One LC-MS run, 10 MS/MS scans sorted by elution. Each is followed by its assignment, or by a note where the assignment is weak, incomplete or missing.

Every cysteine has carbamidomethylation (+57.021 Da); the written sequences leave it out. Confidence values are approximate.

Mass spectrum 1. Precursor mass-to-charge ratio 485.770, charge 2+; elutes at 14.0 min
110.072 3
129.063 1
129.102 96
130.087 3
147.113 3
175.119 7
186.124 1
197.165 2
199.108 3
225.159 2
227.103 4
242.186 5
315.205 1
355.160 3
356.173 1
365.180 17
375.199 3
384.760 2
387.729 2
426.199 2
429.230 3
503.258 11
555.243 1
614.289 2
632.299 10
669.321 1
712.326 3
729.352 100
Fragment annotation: nothing assigned
Best candidate: no reliable match
Precursor neutral mass: 969.525 Da

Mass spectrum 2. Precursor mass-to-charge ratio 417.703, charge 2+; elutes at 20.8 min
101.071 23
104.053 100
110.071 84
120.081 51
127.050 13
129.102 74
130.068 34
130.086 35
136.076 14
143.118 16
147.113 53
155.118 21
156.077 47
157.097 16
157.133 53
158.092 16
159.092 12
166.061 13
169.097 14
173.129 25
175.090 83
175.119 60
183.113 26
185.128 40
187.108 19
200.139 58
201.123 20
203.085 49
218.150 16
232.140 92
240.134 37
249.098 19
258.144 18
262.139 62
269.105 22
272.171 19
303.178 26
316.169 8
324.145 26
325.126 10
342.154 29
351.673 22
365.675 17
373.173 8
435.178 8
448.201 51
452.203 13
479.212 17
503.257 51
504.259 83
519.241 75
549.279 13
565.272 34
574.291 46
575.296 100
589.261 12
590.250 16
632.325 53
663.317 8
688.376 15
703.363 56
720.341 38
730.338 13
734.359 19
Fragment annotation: 104.05 -> immonium M, 129.10 -> y1-H2O, 130.09 -> y1-NH3, 147.11 -> y1, 175.09 -> a2, 203.09 -> b2, 262.14 -> y2, 316.17 -> b3, 373.17 -> y3-H2O, 448.20 -> y4, 519.24 -> y5, 632.33 -> y6, 703.36 -> y7
Best candidate: MALAGEDK (confidence 0.95)
Modifications: none
Molecular formula: C34H59N9O13S
Monoisotopic mass: 833.3953 Da
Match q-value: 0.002
Precursor neutral mass: 833.391 Da

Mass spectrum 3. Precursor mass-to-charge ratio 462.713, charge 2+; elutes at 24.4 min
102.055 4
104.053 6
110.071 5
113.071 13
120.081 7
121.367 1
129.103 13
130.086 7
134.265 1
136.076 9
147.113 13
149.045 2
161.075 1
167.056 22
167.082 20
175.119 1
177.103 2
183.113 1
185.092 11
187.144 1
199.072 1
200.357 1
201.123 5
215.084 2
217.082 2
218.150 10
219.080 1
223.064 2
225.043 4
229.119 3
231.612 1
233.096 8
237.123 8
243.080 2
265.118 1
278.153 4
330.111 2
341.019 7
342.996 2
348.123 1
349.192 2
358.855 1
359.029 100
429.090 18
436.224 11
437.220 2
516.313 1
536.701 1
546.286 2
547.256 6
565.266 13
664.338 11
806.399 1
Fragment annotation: 102.06 -> a1, 104.05 -> immonium M, 129.10 -> y1-H2O, 130.09 -> y1-NH3, 147.11 -> y1, 201.12 -> y2-NH3, 218.15 -> y2, 233.10 -> a2, 243.08 -> b2-H2O, 330.11 -> ESM-H2O internal, 348.12 -> ESM internal, 349.19 -> y3, 436.22 -> y4, 547.26 -> y5-H2O, 565.27 -> y5, 664.34 -> y6
Best candidate: EMVESMAK (confidence 0.99)
Modifications: none
Molecular formula: C37H65N9O14S2
Monoisotopic mass: 923.4092 Da
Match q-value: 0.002
Precursor neutral mass: 923.411 Da

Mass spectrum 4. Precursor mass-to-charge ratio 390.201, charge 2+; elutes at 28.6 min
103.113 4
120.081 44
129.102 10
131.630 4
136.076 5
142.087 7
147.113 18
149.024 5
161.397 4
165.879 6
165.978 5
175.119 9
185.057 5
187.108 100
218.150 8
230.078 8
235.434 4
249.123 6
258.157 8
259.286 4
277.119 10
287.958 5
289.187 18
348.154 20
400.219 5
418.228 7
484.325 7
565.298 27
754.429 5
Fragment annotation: 120.08 -> immonium F, 129.10 -> y1-H2O, 147.11 -> y1, 187.11 -> a2, 218.15 -> y2, 249.12 -> FE-CO internal, 277.12 -> FE internal, 289.19 -> y3, 348.15 -> FEA internal, 400.22 -> y4-H2O, 418.23 -> y4, 565.30 -> y5
Best candidate: DVFEAAK (confidence 0.95)
Modifications: none
Molecular formula: C35H54N8O12
Monoisotopic mass: 778.3861 Da
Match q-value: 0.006
Precursor neutral mass: 778.387 Da

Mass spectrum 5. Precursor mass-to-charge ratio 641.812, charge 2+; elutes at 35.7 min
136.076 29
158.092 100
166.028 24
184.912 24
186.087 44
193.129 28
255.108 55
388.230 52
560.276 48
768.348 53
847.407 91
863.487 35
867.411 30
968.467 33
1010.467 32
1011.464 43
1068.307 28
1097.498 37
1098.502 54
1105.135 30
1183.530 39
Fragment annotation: 768.35 -> y6, 867.41 -> y7, 968.47 -> y8, 1183.53 -> y10
Best candidate: VTNTVSEEFEK (confidence 0.90)
Modifications: none
Molecular formula: C55H87N13O22
Monoisotopic mass: 1281.6089 Da
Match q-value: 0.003
Precursor neutral mass: 1281.609 Da

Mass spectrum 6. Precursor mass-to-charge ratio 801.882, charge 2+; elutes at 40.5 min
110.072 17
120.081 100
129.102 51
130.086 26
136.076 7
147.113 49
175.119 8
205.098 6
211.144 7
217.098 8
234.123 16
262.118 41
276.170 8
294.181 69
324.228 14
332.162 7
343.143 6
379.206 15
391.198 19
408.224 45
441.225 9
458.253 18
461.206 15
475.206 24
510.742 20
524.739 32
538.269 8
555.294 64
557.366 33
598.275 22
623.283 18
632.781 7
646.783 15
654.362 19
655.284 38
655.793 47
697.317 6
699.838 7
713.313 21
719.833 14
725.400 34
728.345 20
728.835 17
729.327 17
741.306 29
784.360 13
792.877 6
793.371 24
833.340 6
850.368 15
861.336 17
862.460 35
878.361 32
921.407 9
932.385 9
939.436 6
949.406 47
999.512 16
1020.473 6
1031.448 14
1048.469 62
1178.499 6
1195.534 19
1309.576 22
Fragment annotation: nothing assigned
Best candidate: none found
Precursor neutral mass: 1601.749 Da

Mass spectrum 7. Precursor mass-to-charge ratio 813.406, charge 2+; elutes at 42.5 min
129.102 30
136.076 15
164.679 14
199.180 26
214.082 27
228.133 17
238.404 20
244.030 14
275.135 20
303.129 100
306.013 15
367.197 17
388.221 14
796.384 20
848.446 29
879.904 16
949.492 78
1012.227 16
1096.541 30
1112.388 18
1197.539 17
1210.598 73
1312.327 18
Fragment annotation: 129.10 -> y1-H2O, 214.08 -> b3-H2O, 228.13 -> IN internal, 275.14 -> a4, 303.13 -> b4, 848.45 -> y8, 949.49 -> y9, 1210.60 -> y11
Best candidate: SSGAINFTSGQSQTLK (confidence 0.90)
Modifications: none
Molecular formula: C68H112N20O26
Monoisotopic mass: 1624.8057 Da
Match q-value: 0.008
Precursor neutral mass: 1624.797 Da

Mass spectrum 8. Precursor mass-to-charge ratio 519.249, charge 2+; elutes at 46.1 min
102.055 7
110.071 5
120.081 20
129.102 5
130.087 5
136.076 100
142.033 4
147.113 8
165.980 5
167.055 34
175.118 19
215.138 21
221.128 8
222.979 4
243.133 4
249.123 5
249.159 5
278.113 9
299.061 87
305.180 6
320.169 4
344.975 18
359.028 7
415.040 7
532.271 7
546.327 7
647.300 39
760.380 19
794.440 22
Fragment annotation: 102.06 -> immonium E, 136.08 -> immonium Y, 175.12 -> y1, 278.11 -> b3, 532.27 -> y4, 647.30 -> y5, 760.38 -> y6
Best candidate: GGYLDEIDR (confidence 0.85)
Modifications: none
Molecular formula: C44H68N12O17
Monoisotopic mass: 1036.4825 Da
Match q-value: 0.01
Precursor neutral mass: 1036.483 Da

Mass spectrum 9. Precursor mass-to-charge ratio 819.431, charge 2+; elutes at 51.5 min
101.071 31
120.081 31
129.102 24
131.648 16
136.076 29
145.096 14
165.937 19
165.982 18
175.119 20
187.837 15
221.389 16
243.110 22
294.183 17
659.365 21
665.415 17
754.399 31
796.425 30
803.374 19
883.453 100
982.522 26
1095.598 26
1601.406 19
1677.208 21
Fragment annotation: 101.07 -> immonium Q, 120.08 -> immonium F, 145.10 -> a2, 175.12 -> y1, 243.11 -> QN internal, 659.37 -> y5, 796.43 -> y6, 883.45 -> y7, 982.52 -> y8, 1095.60 -> y9
Best candidate: TAQNQLVSHFLSHR (confidence 0.90)
Modifications: none
Molecular formula: C71H112N24O21
Monoisotopic mass: 1636.8434 Da
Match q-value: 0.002
Precursor neutral mass: 1636.847 Da

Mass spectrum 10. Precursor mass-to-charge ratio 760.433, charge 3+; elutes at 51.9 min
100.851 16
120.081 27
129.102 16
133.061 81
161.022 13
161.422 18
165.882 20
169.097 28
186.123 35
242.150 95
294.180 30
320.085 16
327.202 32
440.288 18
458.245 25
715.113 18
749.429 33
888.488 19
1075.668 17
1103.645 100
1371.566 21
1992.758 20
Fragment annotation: nothing assigned
Best candidate: no reliable match
Precursor neutral mass: 2278.277 Da

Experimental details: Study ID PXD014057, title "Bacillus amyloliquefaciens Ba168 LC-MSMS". Biological source: Bacillus amyloliquefaciens. Shotgun proteomic profiling of the secreted proteins of the biocontrol strain Bacillus amyloliquefaciens Ba168 to identify antimicrobial proteins active against apple blue mold (Penicillium expansum). A single culture supernatant protein sample was analysed; no comparative groups. The peptides come from proteins digested with trypsin. Acquired on Q Exactive.